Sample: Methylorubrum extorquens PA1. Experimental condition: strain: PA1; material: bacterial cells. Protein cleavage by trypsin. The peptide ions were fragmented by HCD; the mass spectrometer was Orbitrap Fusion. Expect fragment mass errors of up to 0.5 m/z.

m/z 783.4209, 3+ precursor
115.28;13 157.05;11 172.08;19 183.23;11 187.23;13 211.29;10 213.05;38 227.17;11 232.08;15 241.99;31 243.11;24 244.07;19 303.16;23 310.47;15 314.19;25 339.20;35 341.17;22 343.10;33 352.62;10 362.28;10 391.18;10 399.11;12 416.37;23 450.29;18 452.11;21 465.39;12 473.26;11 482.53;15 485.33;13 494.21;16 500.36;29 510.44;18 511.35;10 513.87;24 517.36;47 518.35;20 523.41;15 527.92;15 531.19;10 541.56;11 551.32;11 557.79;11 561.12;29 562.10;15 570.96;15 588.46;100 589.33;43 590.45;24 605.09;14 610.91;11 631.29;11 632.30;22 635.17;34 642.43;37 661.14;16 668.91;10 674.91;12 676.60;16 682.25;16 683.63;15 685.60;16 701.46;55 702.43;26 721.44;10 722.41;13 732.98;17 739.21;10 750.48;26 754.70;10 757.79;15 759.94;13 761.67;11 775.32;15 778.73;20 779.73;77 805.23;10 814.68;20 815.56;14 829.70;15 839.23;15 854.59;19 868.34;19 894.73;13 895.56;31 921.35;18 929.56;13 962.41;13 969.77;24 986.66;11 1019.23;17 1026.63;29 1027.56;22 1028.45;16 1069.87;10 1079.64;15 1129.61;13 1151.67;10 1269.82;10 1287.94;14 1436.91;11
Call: DGSTPAPLQLVENPDILATIAGR (prob. 0.99)
Elemental formula: C102H170N28O35 | Calculated monoisotopic mass: 2347.2383 Da | Precursor mass error: +1.1 ppm | Share of listed intensity explained: 32% | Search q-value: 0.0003 | Stretches of unproven order: D1-V11, A21-R23
Peak assignments:
588.46	y6
701.46	y7
517.36	y5
589.33	y6 isotope
635.17	y12 2+
343.10	b4-H2O
500.36	y5-NH3
1026.63	y10
702.43	y7 isotope
513.87	y10 2+
416.37	y4
303.16	y3
1027.56	y10 isotope
518.35	y5 isotope
814.68	y8
570.96	y11 2+
1079.64	b11
232.08	y2 or a3
605.09	b12 2+
929.56	y9
465.39	y9 2+
1269.82	y12